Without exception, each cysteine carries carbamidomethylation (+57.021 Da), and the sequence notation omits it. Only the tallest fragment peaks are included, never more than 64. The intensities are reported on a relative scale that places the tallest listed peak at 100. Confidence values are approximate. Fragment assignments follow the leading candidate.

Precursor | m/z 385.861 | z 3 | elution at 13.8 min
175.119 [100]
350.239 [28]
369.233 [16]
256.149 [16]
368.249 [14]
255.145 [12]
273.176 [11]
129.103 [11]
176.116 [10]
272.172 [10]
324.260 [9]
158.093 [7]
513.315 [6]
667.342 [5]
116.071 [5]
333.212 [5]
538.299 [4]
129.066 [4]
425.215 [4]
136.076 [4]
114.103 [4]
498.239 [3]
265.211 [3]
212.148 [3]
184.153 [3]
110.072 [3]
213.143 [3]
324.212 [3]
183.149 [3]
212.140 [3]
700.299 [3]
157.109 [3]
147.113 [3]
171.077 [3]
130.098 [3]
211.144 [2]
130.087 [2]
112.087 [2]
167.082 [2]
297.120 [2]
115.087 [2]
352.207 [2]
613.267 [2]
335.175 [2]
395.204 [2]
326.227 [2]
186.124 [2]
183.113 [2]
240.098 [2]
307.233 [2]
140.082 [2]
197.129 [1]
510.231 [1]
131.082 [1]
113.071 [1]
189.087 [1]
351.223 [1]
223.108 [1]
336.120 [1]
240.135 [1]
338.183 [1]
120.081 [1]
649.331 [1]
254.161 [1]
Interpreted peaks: 175.119 y_1 | 338.183 y_2 | 425.215 y_3 | 538.299 y_4 | 667.342 y_5 | 157.109 y_1-18 | 158.093 y_1-17 | 649.331 y_5-18 | 189.087 a_2 | 112.087 imm R-17 | 136.076 imm Y
Best hit: TDSGKEISYR
Est. probability: 0.98
Theoretical neutral mass: 1154.5568 Da | Share of listed intensity explained: 36% | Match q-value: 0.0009 | Order not fixed by the main ion series: T1-K5

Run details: The sample material stems from Mus musculus. Sample details: strain: C57BL/6J; material: isolated lung alveolar type 2 cells; genotype: Sftpc I73T knock-in (I73T/CreERT). Peptides were produced with trypsin as the protease. The spectra come from Q Exactive HF, and fragmentation was by HCD.